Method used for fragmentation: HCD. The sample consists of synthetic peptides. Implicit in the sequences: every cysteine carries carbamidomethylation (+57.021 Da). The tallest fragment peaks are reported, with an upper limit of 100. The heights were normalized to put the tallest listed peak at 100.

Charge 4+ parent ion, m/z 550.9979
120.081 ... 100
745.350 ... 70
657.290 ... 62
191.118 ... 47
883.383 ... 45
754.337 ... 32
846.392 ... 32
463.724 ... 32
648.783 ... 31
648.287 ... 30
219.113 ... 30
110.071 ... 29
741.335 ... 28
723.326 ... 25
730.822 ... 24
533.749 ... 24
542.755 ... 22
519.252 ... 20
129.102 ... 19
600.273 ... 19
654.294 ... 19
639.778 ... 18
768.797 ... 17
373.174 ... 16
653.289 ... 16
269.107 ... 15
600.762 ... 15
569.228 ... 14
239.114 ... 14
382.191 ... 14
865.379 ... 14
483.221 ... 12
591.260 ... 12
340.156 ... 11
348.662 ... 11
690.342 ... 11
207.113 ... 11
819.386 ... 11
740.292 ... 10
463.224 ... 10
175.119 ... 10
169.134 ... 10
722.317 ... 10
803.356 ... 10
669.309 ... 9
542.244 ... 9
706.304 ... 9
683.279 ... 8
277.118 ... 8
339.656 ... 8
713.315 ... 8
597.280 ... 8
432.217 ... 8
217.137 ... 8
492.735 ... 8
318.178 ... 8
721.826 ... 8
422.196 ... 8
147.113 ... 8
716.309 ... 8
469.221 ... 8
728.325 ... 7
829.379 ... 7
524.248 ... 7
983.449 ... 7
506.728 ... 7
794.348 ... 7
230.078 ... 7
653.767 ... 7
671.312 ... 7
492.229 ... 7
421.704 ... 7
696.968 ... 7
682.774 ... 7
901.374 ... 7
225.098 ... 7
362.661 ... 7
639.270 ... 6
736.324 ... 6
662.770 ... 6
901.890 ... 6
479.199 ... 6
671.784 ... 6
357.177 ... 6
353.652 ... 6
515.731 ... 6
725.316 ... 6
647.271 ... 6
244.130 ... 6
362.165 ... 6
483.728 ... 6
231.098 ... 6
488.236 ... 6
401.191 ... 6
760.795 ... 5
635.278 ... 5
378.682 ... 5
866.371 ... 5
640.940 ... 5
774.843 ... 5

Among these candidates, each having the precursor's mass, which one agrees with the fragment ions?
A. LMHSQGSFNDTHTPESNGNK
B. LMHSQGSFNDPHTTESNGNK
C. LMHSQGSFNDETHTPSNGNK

(A)
How many b and y ions does each candidate match? 20 for A, 15 for B and 14 for C.

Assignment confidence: 0.99
Annotation: immonium H = 110.071 | immonium F = 120.081 | y1-H2O = 129.102 | y1 = 147.113 | a2 = 217.137 | int. HS = 225.098 | int. ND = 230.078 | int. TH = 239.114 | y2-NH3 = 244.130 | int. MH = 269.107 | y3 = 318.178 | y10^3+ = 362.165 | b7-NH3^2+ = 362.661 | y7^2+ = 373.174 | b3 = 382.191 | y4 = 432.217 | b4 = 469.221 | y9-H2O^2+ = 483.221 | y9^2+ = 492.229 | y9^2+ M+1 = 492.735 | y5 = 519.252 | y10-H2O^2+ = 533.749 | y10^2+ = 542.755 | y11-H2O^2+ = 591.260 | b5 = 597.280 | y11^2+ = 600.273 | b11-H2O^2+ = 600.762 | y6 = 648.287 | y12-NH3^2+ = 648.783 | b6 = 654.294 | y12^2+ = 657.290 | y13-H2O^2+ = 721.826 | y13-NH3^2+ = 722.317 | b7-H2O = 723.326 | y7-NH3 = 728.325 | y13^2+ = 730.822 | b7 = 741.335 | y7 = 745.350 | y15-NH3^2+ = 794.348 | y8-NH3 = 829.379 | y8 = 846.392 | y17-H2O^2+ = 901.374 | y17-NH3^2+ = 901.890 | y9 = 983.449